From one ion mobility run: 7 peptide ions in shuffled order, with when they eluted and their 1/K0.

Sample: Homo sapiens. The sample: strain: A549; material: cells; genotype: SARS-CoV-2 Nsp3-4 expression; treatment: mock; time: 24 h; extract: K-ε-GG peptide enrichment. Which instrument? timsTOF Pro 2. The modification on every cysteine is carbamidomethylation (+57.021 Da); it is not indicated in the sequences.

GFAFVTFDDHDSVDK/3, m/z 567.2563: 38.7 min, 1/K0 0.775
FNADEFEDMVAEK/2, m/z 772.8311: 40.3 min, 1/K0 0.937
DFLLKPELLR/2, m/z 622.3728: 41.5 min, 1/K0 0.897
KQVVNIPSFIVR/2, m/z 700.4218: 38.3 min, 1/K0 0.933
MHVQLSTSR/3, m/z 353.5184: 22.1 min, 1/K0 0.704
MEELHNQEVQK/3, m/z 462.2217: 18.9 min, 1/K0 0.761
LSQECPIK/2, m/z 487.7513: 21.0 min, 1/K0 0.768